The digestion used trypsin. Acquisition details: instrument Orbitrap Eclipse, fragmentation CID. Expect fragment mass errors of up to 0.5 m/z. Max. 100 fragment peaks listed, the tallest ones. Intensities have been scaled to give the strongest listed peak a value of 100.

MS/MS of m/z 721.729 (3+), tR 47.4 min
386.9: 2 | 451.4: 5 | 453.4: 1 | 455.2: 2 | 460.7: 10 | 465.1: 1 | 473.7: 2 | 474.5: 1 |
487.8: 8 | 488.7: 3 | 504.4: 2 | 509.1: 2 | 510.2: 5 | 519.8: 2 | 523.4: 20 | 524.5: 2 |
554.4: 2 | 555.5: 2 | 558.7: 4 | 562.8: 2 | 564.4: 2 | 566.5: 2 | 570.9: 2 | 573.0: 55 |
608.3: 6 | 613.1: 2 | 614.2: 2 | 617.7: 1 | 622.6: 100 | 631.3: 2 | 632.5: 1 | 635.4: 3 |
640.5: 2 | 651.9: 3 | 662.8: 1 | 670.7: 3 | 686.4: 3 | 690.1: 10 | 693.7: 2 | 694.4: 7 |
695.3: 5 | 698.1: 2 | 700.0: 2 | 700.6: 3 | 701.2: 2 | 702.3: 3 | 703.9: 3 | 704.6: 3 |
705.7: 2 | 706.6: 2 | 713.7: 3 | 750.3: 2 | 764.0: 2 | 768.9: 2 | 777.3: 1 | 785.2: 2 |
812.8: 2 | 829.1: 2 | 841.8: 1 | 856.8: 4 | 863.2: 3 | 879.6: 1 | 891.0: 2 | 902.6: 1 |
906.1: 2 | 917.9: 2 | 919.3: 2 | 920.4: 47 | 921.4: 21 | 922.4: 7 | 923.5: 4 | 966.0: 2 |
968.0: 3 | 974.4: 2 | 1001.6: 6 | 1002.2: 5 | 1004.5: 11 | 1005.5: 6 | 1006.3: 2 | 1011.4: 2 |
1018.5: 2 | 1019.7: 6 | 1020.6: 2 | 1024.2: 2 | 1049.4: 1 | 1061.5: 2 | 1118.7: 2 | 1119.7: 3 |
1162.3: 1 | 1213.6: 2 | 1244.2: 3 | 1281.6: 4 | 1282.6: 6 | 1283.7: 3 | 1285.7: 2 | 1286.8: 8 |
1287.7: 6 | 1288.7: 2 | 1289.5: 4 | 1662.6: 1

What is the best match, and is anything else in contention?
(tmtpro)-MVSQSHAVVPEGADK(tmtpro) (99%)

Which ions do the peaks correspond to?
451.4 y1 +K(tmtpro), 694.4 y4 +GAD, 920.4 y6 +PE, 460.7 y6²⁺, 1019.7 y7 +V, 1118.7 y8 +V, 750.3 b4, 974.4 b6 +SH, 487.8 b6²⁺, 523.4 b7²⁺ +A, 573.0 b8²⁺ +V, 622.6 b9²⁺ +V, 921.4 y6+i, 1020.6 y7+i

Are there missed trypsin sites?
None present.

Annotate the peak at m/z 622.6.
The identity of the m/z 622.6 peak is b9²⁺: the first 9 residues (MVSQSHAVV), charge 2+.

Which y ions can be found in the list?
y1, y4, y6, y7 and y8.